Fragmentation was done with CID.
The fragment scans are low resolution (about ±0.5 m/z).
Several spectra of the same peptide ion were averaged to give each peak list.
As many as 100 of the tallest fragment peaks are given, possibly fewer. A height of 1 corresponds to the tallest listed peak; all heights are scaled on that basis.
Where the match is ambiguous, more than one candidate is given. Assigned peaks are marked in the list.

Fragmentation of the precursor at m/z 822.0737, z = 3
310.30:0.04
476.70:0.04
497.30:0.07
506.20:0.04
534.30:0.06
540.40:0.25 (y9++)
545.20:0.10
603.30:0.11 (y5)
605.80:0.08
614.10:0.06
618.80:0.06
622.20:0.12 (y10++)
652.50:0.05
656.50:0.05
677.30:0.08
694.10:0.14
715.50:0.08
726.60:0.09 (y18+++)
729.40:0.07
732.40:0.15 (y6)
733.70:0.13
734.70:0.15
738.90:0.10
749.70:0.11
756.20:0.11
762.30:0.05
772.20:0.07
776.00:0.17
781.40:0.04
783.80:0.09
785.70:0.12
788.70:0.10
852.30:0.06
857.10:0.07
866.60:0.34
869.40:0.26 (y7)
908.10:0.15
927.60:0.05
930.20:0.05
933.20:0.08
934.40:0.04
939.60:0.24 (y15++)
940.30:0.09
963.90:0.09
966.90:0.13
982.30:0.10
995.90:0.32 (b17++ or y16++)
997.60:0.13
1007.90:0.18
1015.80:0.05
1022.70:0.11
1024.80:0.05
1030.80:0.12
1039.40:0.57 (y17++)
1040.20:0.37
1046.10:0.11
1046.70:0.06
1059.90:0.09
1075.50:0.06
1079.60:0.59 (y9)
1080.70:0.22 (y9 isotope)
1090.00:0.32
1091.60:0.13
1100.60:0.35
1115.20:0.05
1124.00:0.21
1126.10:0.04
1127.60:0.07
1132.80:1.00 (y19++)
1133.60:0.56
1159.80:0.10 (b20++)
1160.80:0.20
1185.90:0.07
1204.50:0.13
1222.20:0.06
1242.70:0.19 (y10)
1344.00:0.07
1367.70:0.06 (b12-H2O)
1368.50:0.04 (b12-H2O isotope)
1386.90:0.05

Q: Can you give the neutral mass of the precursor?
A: Applying (m/z − 1.00728) × 3 yields 2463.199 Da.

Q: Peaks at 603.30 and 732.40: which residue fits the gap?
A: Delta = 129.10; match: glutamate (E) (residue mass 129.04).

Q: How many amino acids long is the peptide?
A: It contains 21 residues.

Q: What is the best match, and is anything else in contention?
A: SISVSLM[Oxidation]HSYTYPLHEEVVEK
Probability: 99%

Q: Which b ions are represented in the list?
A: b20.

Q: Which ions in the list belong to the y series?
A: y5, y6, y7, y9, y10, y15, y17, y18 and y19.